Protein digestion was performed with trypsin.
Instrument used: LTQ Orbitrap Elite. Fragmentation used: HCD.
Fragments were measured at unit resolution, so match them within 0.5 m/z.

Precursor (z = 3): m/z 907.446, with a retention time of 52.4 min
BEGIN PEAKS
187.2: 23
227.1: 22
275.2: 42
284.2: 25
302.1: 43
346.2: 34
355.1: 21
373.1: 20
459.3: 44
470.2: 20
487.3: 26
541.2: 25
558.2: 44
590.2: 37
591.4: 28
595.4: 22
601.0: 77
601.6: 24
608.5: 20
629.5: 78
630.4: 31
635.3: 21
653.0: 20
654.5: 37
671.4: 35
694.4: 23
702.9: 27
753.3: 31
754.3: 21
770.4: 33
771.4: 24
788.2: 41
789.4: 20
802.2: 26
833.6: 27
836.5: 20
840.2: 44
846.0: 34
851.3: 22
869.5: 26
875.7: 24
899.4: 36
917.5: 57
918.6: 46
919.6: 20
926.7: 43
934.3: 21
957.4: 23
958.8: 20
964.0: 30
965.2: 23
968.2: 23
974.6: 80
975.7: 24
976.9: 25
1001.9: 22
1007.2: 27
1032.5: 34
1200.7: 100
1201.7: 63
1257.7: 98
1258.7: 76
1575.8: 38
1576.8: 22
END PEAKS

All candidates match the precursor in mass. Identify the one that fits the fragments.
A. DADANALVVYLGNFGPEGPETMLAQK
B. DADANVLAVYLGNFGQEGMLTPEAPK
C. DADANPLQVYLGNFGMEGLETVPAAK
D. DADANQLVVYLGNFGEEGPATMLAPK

Answer: A

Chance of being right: 0.99
Assigned peaks: 275.2 is y2, 346.2 is y3, 459.3 is y4, 917.5 is y8, 974.6 is y9, 1200.7 is y11, 601.0 is y11 2+, 1257.7 is y12, 629.5 is y12 2+, 702.9 is y13 2+, 1575.8 is y15, 788.2 is y15 2+, 926.7 is y17 2+, 187.2 is b2, 302.1 is b3, 373.1 is b4, 487.3 is b5, 558.2 is b6, 671.4 is b7, 770.4 is b8, 869.5 is b9, 1032.5 is b10, 957.4 is y9-NH3, 284.2 is b3-H2O, 355.1 is b4-H2O, 470.2 is b5-NH3, 541.2 is b6-NH3, 753.3 is b8-NH3, 975.7 is y9 13C, 1201.7 is y11 13C, 1258.7 is y12 13C, 1576.8 is y15 13C